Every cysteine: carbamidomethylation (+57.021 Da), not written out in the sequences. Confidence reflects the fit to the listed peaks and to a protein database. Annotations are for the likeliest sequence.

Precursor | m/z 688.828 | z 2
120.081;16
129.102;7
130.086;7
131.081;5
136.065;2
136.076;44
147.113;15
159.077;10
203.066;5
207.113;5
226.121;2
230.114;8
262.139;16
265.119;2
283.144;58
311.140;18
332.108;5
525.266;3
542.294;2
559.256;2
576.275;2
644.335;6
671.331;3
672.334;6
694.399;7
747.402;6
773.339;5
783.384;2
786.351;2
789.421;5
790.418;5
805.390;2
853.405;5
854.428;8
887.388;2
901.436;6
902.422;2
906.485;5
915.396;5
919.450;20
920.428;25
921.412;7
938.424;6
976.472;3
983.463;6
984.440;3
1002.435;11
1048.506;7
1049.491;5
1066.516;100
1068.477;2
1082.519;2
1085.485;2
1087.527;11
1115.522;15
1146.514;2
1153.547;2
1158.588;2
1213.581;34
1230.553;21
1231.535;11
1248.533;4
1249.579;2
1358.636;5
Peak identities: 147.113: y1 +K; 262.139: y2 +D; 747.402: y6; 919.450: y8 +GD; 1066.516: y9 +F; 1213.581: y10 +F; 311.140: b2 +YF; 786.351: b6; 915.396: b7 +E; 1002.435: b8 +S; 1115.522: b9 +I; 1230.553: b10 +D; 129.102: y1-H2O; 130.086: y1-NH3; 901.436: y8-H2O; 902.422: y8-NH3; 1048.506: y9-H2O; 1049.491: y9-NH3; 984.440: b8-H2O; 283.144: a2; 1087.527: a9; 120.081: imm F; 136.076: imm Y
Match: YFFGDRESIDK
Reliability: 0.99
Formula: C63H89N15O20
Theoretical neutral mass: 1375.6408 Da
Matched intensity: 69%
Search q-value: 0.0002
Taxon: Trichoplusia ni

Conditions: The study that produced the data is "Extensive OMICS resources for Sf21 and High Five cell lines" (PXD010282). The study covers Spodoptera frugiperda and Trichoplusia ni. Sample conditions: strain: High Five; material: cells; extract: tryptic peptides, high pH reversed-phase prefractionated; method: MaxQuant Andromeda peak list, HCD FTMS. The enzyme used for digestion was trypsin. Peaks come from MaxQuant's processed lists, in which most multiply charged fragments are given as 1+.